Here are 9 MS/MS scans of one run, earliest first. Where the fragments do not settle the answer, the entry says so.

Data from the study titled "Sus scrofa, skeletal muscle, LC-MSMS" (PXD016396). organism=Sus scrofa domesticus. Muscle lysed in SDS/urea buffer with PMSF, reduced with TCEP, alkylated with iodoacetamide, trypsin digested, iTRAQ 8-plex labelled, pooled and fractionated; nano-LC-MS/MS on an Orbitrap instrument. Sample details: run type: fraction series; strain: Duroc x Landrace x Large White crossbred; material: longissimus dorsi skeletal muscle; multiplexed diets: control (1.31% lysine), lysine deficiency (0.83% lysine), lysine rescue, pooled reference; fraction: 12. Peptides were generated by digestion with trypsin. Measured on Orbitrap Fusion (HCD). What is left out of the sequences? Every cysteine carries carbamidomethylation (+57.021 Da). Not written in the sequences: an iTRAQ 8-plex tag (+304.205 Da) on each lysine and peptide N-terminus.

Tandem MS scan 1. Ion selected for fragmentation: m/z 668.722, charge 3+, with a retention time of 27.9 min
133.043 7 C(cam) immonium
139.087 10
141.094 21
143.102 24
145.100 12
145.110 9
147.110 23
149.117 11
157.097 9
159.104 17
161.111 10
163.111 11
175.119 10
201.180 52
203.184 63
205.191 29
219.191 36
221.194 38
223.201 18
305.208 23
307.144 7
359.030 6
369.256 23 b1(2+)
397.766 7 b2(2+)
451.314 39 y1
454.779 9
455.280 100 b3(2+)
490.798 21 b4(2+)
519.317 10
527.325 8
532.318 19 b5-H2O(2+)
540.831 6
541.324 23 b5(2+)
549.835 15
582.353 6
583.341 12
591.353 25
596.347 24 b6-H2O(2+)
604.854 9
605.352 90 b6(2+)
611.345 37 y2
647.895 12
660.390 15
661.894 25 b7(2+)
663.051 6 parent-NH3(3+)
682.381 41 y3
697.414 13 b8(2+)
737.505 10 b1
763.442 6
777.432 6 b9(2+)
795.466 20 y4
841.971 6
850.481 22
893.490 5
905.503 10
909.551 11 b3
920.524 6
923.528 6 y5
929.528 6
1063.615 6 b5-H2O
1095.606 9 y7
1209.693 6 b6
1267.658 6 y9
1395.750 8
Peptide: KGDATQLACK (very strong, 99%)
Molecular formula: C65[13C]21H150N23[15N]3O25S
Bond coverage: 9 of 9
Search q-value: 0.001

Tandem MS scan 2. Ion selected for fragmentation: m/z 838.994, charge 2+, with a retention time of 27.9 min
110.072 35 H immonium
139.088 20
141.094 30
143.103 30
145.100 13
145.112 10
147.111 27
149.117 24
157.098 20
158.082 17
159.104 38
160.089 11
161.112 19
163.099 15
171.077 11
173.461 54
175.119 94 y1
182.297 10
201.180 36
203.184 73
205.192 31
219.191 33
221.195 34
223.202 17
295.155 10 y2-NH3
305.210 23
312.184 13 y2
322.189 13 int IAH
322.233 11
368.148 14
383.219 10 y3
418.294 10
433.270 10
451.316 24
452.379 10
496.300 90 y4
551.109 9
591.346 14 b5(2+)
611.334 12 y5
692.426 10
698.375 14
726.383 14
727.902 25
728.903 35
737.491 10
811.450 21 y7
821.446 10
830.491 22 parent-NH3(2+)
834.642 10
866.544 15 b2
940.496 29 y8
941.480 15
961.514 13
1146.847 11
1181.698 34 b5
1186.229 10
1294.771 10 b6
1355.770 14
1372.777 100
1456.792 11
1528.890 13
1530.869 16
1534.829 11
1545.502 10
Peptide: KELSDIAHR (very strong, 99%)
Molecular formula: C59[13C]14H125N21[15N]2O21
Bond coverage: 7 of 8
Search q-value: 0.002

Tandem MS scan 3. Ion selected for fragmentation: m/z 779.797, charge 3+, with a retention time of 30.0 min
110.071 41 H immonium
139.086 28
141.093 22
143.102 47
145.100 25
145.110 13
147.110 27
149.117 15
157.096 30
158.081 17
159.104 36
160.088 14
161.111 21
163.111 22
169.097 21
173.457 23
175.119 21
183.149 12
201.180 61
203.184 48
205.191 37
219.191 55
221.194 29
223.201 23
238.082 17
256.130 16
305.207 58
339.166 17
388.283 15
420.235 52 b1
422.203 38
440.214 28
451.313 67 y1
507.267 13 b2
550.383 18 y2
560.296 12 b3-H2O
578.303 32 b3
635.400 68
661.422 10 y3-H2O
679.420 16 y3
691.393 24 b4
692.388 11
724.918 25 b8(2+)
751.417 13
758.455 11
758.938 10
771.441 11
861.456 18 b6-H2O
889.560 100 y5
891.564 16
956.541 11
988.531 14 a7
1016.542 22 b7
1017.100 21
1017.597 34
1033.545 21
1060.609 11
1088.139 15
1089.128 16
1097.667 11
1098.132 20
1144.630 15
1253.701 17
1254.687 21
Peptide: DSALSTHKPIEVK (very strong, 99%)
Molecular formula: C83[13C]21H177N26[15N]3O30
Bond coverage: 9 of 12
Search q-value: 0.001

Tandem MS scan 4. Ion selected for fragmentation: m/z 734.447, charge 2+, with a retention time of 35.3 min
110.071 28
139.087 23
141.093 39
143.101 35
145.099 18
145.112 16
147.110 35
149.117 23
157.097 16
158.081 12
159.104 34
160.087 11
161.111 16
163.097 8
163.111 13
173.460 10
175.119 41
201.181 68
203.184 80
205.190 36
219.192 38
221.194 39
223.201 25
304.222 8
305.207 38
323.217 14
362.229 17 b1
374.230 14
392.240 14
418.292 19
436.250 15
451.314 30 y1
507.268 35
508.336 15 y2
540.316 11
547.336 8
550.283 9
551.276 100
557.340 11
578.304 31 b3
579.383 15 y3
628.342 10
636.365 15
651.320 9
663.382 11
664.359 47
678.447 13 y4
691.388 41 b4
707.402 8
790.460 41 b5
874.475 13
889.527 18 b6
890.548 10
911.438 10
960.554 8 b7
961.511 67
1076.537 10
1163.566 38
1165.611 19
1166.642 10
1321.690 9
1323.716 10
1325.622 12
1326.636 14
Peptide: GSELVVAGK (weak, 50%); else GSEIVVAGK (weak, 50%)
These differ only by I and L, which have the same mass.

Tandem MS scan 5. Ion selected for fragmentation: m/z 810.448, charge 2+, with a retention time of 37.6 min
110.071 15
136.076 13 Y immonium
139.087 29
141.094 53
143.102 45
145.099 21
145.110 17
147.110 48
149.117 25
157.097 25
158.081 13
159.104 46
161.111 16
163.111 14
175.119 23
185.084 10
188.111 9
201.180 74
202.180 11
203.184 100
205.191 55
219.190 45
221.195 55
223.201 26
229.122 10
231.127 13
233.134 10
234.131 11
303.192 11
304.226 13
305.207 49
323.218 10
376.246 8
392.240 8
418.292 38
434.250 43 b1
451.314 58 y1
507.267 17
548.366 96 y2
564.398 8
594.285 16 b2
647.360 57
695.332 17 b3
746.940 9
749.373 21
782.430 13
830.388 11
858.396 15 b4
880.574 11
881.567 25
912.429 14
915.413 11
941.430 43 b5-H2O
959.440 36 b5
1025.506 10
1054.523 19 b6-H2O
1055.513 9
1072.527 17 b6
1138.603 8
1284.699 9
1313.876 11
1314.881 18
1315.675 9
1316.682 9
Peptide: ECTYTIPK (very strong, 99%)
Molecular formula: C58[13C]14H118N16[15N]2O21S
Bond coverage: 7 of 7
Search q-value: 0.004

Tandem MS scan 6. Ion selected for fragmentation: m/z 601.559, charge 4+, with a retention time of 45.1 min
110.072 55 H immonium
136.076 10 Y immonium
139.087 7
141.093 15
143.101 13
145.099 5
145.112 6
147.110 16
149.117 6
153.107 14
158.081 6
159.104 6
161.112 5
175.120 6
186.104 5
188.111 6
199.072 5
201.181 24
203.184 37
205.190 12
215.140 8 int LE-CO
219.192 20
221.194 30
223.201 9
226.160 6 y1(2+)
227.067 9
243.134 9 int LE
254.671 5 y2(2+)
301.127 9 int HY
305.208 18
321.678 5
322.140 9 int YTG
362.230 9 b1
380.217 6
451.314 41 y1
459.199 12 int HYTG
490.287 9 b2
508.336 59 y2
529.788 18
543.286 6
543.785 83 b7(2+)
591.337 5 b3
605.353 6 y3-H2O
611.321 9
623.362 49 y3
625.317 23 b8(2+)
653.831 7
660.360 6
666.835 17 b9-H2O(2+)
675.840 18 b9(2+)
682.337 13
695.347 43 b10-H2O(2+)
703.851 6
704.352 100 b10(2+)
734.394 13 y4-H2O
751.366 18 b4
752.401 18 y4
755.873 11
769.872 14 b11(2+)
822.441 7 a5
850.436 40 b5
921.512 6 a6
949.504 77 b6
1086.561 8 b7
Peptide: GQTCVVHYTGMLEDGK (very strong, 99%)
Molecular formula: C89[13C]14H167N27[15N]2O32S2
Bond coverage: 15 of 15
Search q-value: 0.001

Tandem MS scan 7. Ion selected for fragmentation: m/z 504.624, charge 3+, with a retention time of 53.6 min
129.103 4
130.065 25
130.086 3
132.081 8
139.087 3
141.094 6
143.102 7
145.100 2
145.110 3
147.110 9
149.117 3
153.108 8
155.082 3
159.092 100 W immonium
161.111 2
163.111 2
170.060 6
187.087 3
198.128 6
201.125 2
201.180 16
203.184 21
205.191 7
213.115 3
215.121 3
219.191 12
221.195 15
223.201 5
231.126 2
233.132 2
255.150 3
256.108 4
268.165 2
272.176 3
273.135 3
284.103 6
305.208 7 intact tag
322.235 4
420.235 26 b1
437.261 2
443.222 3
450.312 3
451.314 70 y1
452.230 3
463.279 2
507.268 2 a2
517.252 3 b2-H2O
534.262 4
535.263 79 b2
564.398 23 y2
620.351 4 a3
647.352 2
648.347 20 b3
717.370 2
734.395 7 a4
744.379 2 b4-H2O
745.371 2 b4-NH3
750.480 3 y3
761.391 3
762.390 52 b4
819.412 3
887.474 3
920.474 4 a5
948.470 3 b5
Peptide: DDLNWLK (very strong, 98%)
Molecular formula: C55[13C]14H110N16[15N]2O19
Bond coverage: 6 of 6
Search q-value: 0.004

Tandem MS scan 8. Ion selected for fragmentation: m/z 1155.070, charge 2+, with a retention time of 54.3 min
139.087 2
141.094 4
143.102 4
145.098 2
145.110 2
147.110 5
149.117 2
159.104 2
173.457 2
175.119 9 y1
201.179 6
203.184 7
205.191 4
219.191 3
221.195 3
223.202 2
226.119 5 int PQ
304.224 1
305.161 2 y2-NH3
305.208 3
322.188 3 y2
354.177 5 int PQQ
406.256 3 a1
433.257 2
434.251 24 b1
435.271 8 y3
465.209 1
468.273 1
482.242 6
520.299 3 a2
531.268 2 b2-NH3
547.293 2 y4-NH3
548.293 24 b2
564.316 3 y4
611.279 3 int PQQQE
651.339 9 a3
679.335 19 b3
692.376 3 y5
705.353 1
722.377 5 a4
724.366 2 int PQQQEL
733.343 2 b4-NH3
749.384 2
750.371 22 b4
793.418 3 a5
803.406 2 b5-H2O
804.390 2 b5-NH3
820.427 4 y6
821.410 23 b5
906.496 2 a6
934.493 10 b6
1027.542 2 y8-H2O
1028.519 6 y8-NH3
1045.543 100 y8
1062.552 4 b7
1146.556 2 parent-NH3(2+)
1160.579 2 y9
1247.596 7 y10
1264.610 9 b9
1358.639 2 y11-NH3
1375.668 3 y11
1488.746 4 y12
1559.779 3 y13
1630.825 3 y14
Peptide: ENMAALQSDPQQQELFR (very strong, 99%)
Molecular formula: C91[13C]7H157N28[15N]O33S
Bond coverage: 15 of 16
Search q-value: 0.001

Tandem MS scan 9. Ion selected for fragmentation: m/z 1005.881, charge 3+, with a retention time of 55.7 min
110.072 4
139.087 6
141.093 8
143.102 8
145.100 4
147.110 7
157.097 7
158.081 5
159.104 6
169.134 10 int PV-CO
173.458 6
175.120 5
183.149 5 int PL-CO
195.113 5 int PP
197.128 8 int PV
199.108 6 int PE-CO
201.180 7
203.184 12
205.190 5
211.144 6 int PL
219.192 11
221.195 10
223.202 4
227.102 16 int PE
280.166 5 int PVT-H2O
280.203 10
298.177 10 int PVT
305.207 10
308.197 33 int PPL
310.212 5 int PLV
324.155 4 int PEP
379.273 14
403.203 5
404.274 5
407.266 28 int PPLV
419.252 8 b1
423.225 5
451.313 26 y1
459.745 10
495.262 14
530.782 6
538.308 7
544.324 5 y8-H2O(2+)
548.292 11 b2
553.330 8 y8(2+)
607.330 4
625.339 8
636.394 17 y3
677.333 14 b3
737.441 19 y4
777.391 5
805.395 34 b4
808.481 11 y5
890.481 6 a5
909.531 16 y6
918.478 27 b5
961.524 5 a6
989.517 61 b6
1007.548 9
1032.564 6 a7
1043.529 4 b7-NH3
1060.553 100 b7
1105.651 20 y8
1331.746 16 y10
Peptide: NEEQLAAPPLVMSPEPVTATGQK (very strong, 99%)
Molecular formula: C118[13C]14H219N33[15N]2O42S
Bond coverage: 14 of 22
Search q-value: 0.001